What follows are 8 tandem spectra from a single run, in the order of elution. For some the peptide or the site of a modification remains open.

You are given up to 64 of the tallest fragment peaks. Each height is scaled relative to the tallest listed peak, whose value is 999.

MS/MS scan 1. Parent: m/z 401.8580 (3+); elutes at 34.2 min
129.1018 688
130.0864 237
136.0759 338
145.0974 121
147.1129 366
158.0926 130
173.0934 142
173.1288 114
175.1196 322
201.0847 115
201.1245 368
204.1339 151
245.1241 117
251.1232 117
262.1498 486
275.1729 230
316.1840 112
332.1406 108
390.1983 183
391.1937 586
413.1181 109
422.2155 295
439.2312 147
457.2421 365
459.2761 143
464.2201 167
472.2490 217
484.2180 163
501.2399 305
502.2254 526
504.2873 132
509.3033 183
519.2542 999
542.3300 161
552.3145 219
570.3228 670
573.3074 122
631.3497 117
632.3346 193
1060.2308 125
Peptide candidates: not identified

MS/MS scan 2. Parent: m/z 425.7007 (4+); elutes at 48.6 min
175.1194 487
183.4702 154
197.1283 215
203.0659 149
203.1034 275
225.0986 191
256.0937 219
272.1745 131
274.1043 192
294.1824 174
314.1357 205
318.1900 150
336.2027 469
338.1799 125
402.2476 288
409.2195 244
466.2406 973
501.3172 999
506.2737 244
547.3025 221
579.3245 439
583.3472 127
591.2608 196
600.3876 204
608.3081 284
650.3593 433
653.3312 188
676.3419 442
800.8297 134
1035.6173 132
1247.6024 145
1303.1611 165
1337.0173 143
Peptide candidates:
* HSHPSDEKEFSFPR (prob. 90%)
Assignments: y1 (175.1194), y2 (272.1745), y4 (506.2737), b2 (225.0986)

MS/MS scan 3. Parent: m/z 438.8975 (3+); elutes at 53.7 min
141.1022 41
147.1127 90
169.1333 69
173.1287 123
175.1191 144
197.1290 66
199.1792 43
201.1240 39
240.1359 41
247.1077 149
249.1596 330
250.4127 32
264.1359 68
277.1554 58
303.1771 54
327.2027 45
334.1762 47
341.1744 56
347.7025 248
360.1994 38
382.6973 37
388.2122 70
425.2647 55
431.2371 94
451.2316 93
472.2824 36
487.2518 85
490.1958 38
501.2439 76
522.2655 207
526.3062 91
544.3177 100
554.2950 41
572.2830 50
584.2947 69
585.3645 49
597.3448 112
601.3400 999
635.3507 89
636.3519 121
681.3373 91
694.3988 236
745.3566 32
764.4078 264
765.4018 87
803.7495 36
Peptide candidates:
* QYESLPATHIR (prob. 90%)
Assignments: y1 (175.1191), y3 (425.2647), y4 (526.3062), y5 (597.3448), y6 (694.3988), y6²⁺ (347.7025), b4-H2O (490.1958), a2 (264.1359)

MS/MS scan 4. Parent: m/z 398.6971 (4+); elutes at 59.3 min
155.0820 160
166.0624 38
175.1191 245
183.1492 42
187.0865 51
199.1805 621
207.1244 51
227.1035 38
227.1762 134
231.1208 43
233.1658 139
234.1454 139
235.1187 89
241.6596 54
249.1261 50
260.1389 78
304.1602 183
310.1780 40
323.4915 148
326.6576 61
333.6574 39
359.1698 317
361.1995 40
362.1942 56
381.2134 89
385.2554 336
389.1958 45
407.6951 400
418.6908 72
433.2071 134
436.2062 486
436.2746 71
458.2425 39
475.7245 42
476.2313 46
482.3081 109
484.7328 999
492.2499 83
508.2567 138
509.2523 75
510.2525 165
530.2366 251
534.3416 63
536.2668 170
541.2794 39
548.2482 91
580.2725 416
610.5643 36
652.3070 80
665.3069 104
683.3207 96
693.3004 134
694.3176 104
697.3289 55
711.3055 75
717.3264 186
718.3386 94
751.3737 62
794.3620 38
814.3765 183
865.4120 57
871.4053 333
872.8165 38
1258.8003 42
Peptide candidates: not identified

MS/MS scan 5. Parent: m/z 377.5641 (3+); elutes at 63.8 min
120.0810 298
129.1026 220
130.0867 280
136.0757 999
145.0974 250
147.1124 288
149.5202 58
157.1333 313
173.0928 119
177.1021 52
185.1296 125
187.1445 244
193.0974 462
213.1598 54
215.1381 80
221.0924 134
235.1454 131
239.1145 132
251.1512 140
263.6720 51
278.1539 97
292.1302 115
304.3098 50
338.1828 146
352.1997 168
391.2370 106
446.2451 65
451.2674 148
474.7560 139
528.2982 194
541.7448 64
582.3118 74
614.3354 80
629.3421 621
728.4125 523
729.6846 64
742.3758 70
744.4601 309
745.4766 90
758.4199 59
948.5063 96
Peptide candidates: none found

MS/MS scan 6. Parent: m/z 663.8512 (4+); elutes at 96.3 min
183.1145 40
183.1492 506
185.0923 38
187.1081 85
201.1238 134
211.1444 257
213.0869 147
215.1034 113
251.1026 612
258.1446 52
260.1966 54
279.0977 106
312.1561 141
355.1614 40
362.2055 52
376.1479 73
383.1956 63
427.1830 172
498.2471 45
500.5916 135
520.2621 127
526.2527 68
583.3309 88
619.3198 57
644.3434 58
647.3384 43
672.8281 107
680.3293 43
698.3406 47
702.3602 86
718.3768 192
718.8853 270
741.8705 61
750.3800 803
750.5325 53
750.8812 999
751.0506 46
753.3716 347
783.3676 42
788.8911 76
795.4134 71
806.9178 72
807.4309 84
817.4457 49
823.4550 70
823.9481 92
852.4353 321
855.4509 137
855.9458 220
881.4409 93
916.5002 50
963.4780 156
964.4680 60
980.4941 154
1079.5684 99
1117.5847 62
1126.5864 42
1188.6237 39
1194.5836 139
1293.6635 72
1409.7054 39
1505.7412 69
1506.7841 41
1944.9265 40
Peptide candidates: not identified
Several fragments fit a peptide of similar m/z: VDISAPDVDVQGPDWHLK/3 at m/z 664.33, with b2 (215.1034), y2 (260.1966), y4 (583.3309), b7 (698.3406), y6 (795.4134), y7 (852.4353), y8 (980.4941), y9 (1079.5684), y10 (1194.5836), y11 (1293.6635), y13 (1505.7412)

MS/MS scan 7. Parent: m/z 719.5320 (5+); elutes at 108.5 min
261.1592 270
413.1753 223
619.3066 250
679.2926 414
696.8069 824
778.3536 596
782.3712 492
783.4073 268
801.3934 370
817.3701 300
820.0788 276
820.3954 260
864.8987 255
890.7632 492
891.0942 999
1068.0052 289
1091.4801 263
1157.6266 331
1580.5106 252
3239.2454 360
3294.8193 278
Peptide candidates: no confident match

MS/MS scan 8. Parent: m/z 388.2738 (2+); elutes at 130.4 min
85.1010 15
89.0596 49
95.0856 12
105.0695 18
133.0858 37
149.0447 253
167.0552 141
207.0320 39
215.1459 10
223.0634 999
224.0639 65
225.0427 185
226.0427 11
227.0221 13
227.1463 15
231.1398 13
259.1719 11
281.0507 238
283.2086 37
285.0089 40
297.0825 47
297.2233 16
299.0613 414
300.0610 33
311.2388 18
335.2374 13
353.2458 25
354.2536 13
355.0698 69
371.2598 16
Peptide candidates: none found

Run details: The material is from Mus musculus. Proteins were proteolysed with trypsin. Instrument: Orbitrap Exploris 480; fragmentation: HCD.